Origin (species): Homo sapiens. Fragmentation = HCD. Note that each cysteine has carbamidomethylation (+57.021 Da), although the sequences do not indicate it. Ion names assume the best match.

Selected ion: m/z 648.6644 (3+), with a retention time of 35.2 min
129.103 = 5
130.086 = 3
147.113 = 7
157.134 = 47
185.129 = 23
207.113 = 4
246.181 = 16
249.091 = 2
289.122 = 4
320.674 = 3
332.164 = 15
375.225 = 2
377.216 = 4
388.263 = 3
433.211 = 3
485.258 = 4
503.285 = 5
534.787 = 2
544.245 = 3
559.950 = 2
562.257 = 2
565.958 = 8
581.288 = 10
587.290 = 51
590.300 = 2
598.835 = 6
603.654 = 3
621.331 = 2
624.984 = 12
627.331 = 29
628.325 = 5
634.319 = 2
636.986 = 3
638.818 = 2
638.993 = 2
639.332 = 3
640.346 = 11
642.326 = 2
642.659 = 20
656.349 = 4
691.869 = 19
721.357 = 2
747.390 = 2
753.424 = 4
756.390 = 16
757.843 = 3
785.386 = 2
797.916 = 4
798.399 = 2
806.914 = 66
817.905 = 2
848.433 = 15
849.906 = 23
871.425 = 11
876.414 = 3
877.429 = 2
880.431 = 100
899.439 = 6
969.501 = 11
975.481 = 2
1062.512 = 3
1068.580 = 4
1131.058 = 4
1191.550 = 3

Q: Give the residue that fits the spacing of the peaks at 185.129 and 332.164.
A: The match is methionine (M) with oxidation: gap 147.035, residue mass 147.035.

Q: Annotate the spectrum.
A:
- y(1), 147.113
- y(2), 246.181
- y(3), 375.225
- y(4), 503.285
- y(5), 640.346
- y(5)^2, 320.674
- y(6), 753.424
- y(6)^2, 377.216
- y(8), 969.501
- y(8)^2, 485.258
- y(9), 1068.580
- y(9)^2, 534.787
- y(10)^2, 598.835
- y(11)^2, 656.349
- y(12)^2, 691.869
- y(13)^2, 756.390
- y(14)^2, 806.914
- y(15)^2, 880.431
- y(15)^3, 587.290
- y(16)^3, 624.984
- b(2), 185.129
- b(3), 332.164
- b(4), 433.211
- b(5), 562.257
- b(8), 876.414
- b(9), 975.481
- b(10), 1062.512
- b(11), 1191.550
- b(13)^2, 721.357
- b(14)^2, 785.386
- b(15)^2, 849.906
- b(16)^2, 899.439
- y(1)-18, 129.103
- y(1)-17, 130.086
- y(13)-18^2, 747.390
- y(14)-18^2, 797.916
- y(14)-17^2, 798.399
- y(15)-64^2, 848.433
- y(15)-18^2, 871.425
- b(5)-18, 544.245
- a(2), 157.134
- p-64^3, 627.331
- p-18^3, 642.659
- M[+15.9949]T internal, 249.091

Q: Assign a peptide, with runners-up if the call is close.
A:
1. AIM[+15.9949]TEADKVSELHQEVK (confidence 99%)